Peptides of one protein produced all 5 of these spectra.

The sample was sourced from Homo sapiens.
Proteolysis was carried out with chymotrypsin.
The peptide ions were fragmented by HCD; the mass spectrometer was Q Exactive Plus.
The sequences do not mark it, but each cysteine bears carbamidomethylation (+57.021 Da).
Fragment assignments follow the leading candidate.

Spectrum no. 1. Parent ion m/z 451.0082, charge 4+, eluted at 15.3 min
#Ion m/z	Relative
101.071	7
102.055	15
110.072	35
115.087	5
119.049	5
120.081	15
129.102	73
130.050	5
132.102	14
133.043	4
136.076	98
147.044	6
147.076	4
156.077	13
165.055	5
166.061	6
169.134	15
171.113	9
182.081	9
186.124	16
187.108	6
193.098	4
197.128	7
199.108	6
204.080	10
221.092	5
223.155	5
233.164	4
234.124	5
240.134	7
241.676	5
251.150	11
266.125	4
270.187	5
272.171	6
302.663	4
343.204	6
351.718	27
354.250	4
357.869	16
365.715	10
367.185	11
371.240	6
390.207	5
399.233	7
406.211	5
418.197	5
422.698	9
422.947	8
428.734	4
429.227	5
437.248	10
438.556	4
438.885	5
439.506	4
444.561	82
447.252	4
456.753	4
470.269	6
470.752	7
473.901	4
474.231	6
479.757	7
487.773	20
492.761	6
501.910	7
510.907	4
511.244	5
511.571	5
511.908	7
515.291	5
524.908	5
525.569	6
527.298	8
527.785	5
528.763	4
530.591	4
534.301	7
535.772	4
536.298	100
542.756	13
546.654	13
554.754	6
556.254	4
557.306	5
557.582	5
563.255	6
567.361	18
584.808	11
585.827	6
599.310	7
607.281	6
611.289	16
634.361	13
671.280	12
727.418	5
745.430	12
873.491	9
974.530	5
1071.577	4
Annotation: 132.10: y1 +L, 745.43: y8, 873.49: y9 +Q, 437.25: y9 2+, 974.53: y10 +T, 487.77: y10 2+, 1071.58: y11 +P, 536.30: y11 2+, 357.87: y11 3+, 585.83: y12 2+ +V, 634.36: y13 2+ +P, 546.65: y17 3+, 221.09: b2 +YG, 406.21: b4 +KG, 534.30: b5 +K, 365.72: b7 2+ +PV, 557.31: b11 2+, 727.42: y8-H2O, 428.73: y9-NH3 2+, 527.30: y11-H2O 2+, 527.79: y11-NH3 2+, 193.10: a2, 371.24: internal-GKGK, 101.07: immonium Q, 136.08: immonium Y
Assignment: YGKGKPVPTQGSRKGGAL
Probability correct: 99%
Alternative assignments: nothing close

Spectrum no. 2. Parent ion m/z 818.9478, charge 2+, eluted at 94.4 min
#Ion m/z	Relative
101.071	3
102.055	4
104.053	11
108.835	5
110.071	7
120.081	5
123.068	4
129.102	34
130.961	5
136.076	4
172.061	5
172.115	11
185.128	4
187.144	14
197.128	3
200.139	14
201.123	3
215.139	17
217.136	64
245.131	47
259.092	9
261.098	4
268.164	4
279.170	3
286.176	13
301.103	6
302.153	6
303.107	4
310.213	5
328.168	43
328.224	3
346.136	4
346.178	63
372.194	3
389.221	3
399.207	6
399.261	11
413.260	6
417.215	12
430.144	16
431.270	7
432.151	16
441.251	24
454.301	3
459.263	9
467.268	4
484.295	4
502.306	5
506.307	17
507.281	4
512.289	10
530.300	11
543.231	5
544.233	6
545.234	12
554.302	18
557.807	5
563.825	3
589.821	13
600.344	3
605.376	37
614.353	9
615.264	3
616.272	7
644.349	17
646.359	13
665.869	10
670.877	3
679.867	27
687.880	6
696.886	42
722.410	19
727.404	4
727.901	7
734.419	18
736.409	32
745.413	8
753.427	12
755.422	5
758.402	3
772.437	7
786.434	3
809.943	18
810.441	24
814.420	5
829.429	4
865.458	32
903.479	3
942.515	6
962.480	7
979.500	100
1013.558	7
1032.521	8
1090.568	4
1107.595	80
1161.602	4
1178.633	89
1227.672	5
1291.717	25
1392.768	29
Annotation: 279.17: y2 +IF, 506.31: y4 +RA, 605.38: y5 +V, 734.42: y6 +E, 865.46: y7 +M, 979.50: y8 +N, 1107.60: y9 +K, 554.30: y9 2+, 1178.63: y10 +A, 589.82: y10 2+, 1291.72: y11 +L, 646.36: y11 2+, 1392.77: y12 +T, 696.89: y12 2+, 753.43: y13 2+ +L, 245.13: b2 +ML, 346.18: b3 +T, 459.26: b4 +L, 530.30: b5 +A, 772.44: b7 +KN, 903.48: b8 +M, 1032.52: b9 +E, 644.35: b11 2+ +VR, 679.87: b12 2+ +A, 736.41: b13 2+ +I, 962.48: y8-NH3, 1090.57: y9-NH3, 1161.60: y10-NH3, 687.88: y12-H2O 2+, 328.17: b3-H2O, 441.25: b4-H2O, 512.29: b5-H2O, 727.40: b13-H2O 2+, 727.90: b13-NH3 2+, 217.14: a2, 431.27: a4, 502.31: a5, 809.94: precursor-H2O 2+, 810.44: precursor-NH3 2+, 185.13: internal-LA, 187.14: internal-LT-CO, 197.13: internal-LT-H2O, 200.14: internal-AK, 215.14: internal-LT, 268.16: internal-TLA-H2O, 286.18: internal-TLA, 310.21: internal-LTL-H2O, 328.22: internal-LTL, 399.26: internal-LTLA, 102.06: immonium E, 104.05: immonium M, 120.08: immonium F
Assignment: MLTLAKNMEVRAIF
Probability correct: 99%
Alternative assignments: nothing close

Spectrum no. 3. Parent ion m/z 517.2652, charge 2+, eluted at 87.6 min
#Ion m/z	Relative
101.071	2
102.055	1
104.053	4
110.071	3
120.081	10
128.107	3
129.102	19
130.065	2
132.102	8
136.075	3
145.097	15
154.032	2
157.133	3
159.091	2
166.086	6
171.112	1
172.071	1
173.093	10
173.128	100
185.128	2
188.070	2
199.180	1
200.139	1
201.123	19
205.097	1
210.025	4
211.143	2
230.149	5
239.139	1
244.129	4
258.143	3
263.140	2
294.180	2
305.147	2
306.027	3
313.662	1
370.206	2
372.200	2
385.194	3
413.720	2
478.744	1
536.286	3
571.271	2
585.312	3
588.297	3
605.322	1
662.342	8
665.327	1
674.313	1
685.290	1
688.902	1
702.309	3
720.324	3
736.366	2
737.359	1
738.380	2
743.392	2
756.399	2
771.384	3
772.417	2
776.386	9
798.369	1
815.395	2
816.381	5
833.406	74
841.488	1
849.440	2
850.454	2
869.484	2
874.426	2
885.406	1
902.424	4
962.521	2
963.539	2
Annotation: 132.10: y1 +L, 263.14: y2 +M, 605.32: y4 +RW, 662.34: y5 +G, 776.39: y6 +N, 833.41: y7 +G, 201.12: b2 +SL, 258.14: b3 +G, 585.31: b6 +NGR, 771.38: b7 +W, 902.42: b8 +M, 588.30: y4-NH3, 816.38: y7-NH3, 885.41: b8-NH3, 173.13: a2, 230.15: a3, 743.39: a7, 171.11: internal-LG, 172.07: internal-GN, 385.19: internal-GNGR, 104.05: immonium M, 159.09: immonium W
Assignment: SLGNGRWML
Probability correct: 99%
Alternative assignments: nothing close
Likely co-fragmented peptide: TAAITKILAEGGGAKF [z=3] - 166.09: y1, 173.09: b2, 244.13: b3, 294.18: y2, 665.33: y7, 736.37: y8, 849.44: y9, 962.52: y10

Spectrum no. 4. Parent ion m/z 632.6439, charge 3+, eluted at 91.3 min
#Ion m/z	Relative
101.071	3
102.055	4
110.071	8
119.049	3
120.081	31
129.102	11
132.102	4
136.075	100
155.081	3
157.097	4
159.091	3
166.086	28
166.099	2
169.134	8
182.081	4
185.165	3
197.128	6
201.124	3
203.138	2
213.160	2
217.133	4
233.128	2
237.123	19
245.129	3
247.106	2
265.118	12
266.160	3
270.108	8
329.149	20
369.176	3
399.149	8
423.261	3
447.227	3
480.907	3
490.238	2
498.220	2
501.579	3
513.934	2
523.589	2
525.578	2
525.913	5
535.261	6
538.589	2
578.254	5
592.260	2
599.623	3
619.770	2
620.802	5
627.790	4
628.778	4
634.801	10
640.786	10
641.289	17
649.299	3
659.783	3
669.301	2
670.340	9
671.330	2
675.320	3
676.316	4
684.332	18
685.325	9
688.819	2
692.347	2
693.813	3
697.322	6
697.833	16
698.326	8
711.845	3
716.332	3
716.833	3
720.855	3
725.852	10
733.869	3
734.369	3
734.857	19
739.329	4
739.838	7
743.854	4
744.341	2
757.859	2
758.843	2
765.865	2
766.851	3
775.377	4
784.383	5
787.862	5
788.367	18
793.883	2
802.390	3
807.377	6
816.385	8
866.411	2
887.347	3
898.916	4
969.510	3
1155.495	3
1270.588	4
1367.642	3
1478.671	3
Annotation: 166.09: y1 +F, 329.15: y2 +Y, 599.62: y15 3+, 197.13: b2 +VP, 369.18: b4 +GD, 498.22: b5 +E, 627.79: b11 2+, 684.33: b12 2+ +L, 733.87: b13 2+ +V, 784.38: b14 2+ +T, 675.32: b12-H2O 2+, 775.38: b14-H2O 2+, 169.13: a2, 270.11: internal-PGD, 399.15: internal-PGDE, 102.06: immonium E, 120.08: immonium F, 136.08: immonium Y, 734.37: b13 2+ isotope
Assignment: VPGDEPREKMDLVTYF
Probability correct: 99%
Alternative assignments: nothing close

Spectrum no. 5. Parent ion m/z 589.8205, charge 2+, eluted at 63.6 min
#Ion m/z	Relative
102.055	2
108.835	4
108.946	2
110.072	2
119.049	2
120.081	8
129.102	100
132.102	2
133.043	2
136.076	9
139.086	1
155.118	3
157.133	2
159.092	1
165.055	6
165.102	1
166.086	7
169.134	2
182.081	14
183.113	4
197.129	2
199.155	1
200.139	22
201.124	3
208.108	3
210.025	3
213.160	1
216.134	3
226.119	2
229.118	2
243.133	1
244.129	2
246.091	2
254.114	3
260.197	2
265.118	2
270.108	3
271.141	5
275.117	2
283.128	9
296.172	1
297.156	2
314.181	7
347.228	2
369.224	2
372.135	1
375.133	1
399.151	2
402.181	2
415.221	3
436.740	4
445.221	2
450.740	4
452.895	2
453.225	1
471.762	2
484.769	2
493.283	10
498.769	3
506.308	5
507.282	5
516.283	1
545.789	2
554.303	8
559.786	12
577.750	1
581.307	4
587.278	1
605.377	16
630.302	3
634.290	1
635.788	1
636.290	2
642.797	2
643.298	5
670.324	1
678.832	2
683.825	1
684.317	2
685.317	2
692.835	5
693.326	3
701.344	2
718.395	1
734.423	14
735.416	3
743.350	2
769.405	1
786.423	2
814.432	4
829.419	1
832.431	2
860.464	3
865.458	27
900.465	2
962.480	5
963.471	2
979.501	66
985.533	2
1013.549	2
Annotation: 166.09: y1 +F, 506.31: y4 +RAI, 605.38: y5 +V, 734.42: y6 +E, 865.46: y7 +M, 979.50: y8 +N, 554.30: y9 2+ +K, 200.14: b2 +AK, 314.18: b3 +N, 445.22: b4 +M, 415.22: b7 2+ +EVR, 900.47: b8 +A, 450.74: b8 2+, 1013.55: b9 +I, 507.28: b9 2+, 962.48: y8-NH3, 545.79: y9-NH3 2+, 183.11: b2-NH3, 296.17: b3-H2O, 297.16: b3-NH3, 498.77: b9-NH3 2+, 581.31: precursor-NH3 2+, 201.12: internal-EV-CO, 229.12: internal-EV, 246.09: internal-NM, 375.13: internal-NME, 102.06: immonium E, 120.08: immonium F
Assignment: AKNMEVRAIF
Probability correct: 99%
Alternative assignments: nothing close

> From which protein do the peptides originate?
2',3'-cyclic-nucleotide 3'-phosphodiesterase (CNP, P09543).

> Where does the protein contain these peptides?
VPGDEPREKMDLVTYF (227-242), SLGNGRWML (374-382), MLTLAKNMEVRAIF (381-394), AKNMEVRAIF (385-394), YGKGKPVPTQGSRKGGAL (398-415).

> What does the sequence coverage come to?
55/421 residues (13%).